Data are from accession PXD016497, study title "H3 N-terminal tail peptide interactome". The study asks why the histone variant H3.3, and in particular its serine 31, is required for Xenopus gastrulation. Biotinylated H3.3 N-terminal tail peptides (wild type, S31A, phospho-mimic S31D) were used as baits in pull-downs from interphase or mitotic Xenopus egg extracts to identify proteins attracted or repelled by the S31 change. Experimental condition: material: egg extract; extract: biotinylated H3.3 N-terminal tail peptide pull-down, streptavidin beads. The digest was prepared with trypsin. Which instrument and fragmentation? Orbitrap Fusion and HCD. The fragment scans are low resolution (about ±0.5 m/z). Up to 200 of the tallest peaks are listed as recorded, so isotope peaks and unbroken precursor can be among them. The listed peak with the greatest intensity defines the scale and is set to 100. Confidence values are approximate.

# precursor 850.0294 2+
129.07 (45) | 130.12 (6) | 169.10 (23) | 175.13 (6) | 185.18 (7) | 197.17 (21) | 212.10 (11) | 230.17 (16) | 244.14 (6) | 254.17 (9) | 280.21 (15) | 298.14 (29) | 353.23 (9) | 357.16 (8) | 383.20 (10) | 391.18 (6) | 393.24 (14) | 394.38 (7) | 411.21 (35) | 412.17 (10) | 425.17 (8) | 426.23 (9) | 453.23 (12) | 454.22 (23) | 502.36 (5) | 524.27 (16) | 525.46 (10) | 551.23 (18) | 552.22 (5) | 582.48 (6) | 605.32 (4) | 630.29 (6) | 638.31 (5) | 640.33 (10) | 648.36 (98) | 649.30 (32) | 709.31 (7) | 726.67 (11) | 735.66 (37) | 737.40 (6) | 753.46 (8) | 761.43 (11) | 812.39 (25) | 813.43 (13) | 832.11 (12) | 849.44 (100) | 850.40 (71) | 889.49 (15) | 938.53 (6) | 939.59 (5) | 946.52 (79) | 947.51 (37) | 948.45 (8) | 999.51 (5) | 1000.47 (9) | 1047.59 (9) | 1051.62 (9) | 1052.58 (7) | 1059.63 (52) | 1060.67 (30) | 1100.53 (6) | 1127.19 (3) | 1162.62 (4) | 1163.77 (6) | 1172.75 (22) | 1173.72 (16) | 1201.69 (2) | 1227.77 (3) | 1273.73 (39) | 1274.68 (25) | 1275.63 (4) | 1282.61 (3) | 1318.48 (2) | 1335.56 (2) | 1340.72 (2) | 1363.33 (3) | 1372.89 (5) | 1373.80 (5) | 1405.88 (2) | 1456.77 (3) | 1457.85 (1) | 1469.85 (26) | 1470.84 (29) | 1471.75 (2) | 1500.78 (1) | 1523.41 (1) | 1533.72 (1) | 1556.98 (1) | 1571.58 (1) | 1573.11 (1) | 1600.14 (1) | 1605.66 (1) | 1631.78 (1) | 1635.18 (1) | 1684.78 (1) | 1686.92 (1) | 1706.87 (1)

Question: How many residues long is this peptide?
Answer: The peptide is 17 residues long.

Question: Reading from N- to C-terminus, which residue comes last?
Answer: K (lysine).

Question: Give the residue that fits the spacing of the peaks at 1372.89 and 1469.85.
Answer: Here the gap is 96.96, a match for proline (P) with its residue mass of 97.05.

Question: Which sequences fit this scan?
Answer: TKPVTIIGGALPPPPIK (0.99)

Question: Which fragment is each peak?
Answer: y1-18 at 129.07, b2-18 at 212.10, b2 at 230.17, y3 at 357.16, b4 at 426.23, y4 at 454.22, y5 at 551.23, y5 isotope at 552.22, y6-18 at 630.29, b6 at 640.33, y6 at 648.36, y6 isotope at 649.30, y15^2+ at 735.66, b7 at 753.46, y7 at 761.43, y9 at 889.49, b10 at 938.53, y10 at 946.52, y10 isotope at 947.51, b11 at 1051.62, b11 isotope at 1052.58, y11 at 1059.63, y11 isotope at 1060.67, y12 at 1172.75, y12 isotope at 1173.72, b13-18 at 1227.77, y13 at 1273.73, y13 isotope at 1274.68, y14 at 1372.89, y15 at 1469.85, y15 isotope at 1470.84

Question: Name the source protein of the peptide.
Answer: YTH domain-containing family protein (ythdf1.S, A0A974BTF5), residues 264 to 280 (other genes whose proteins hold it: 1).

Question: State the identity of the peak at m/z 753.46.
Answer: m/z 753.46 is assigned as b7, that is, the first 7 residues (TKPVTII), charge 1+.

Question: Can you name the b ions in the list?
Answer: b2, b4, b6, b7, b10 and b11.

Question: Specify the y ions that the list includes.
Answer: y3, y4, y5, y6, y7, y9, y10, y11, y12, y13, y14 and y15.